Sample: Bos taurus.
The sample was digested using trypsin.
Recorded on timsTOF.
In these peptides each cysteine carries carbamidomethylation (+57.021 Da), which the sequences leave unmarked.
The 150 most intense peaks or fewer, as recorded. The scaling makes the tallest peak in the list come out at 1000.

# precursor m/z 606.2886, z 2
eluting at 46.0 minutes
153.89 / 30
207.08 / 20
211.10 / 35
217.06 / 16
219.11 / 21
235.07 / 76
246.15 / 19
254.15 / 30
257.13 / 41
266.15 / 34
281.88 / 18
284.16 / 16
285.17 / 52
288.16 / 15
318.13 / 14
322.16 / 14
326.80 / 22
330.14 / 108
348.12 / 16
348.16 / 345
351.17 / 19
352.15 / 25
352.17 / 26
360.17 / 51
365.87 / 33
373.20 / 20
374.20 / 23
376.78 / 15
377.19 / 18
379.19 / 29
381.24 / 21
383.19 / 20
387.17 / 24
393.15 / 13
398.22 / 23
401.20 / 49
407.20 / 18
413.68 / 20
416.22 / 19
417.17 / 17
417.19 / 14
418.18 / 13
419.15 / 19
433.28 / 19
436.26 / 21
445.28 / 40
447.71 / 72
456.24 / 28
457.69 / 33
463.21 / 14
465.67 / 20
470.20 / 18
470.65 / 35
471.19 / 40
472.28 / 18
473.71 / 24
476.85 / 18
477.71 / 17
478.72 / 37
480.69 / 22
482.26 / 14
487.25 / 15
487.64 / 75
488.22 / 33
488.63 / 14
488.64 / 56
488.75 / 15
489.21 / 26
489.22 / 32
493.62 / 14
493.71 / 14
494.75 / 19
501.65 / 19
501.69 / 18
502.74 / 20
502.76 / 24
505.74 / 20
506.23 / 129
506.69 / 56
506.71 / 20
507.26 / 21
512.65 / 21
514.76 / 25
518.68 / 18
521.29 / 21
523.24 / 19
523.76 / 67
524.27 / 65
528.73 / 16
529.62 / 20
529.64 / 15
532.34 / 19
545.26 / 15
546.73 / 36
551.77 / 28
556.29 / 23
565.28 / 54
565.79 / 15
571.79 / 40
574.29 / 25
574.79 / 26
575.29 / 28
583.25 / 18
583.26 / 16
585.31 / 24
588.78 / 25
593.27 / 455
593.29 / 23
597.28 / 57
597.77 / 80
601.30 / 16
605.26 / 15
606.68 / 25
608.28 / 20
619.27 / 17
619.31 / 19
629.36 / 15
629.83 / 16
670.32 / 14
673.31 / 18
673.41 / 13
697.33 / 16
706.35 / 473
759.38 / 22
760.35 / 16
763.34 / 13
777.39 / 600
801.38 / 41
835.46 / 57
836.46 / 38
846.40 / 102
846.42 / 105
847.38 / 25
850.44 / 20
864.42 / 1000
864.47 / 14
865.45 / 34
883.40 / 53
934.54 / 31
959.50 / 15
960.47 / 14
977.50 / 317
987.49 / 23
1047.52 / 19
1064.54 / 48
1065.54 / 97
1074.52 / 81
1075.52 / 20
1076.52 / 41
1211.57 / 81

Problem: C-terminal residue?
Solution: Arginine, symbol R.

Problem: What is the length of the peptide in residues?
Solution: It has 11 residues.

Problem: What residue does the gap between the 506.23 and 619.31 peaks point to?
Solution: Gap of 113.08 observed, consistent with residue mass 113.08 for leucine or isoleucine (L/I).

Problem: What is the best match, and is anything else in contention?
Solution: M[+15.9949]SLSALSEMAR, 0.99

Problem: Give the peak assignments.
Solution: a2 = 207.08, b2-H2O = 217.06, b2 = 235.07, y2 = 246.15, internal SLS = 288.16, b3-H2O = 330.14, b3 = 348.16, y3-NH3 = 360.17, y3 = 377.19, internal ALSE = 401.20, b4-H2O = 417.17, b5-H2O = 488.22, y4-NH3 = 489.21, b5 = 506.23, y10-H2O++ = 523.76, y10-H2O++ 13C = 524.27, precursor-CH4SO++ = 574.29, precursor-CH4SO++ 13C = 574.79, precursor-CH4SO++ 13C2 = 575.29, y5 = 593.27, precursor-H2O++ = 597.28, precursor-NH3++ = 597.77, b6-H2O = 601.30, b6 = 619.31, b7 = 706.35, y7-H2O = 759.38, y7-NH3 = 760.35, y7 = 777.39, y8-H2O = 846.42, y8-NH3 = 847.38, y8 = 864.42, y9-H2O = 959.50, y9-NH3 = 960.47, y9 = 977.50, y10-NH3 = 1047.52, y10 = 1064.54, precursor = 1211.57

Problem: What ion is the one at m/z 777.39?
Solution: The ion observed at m/z 777.39 is y7. It represents the last 7 residues (ALSEMAR), charge 1+.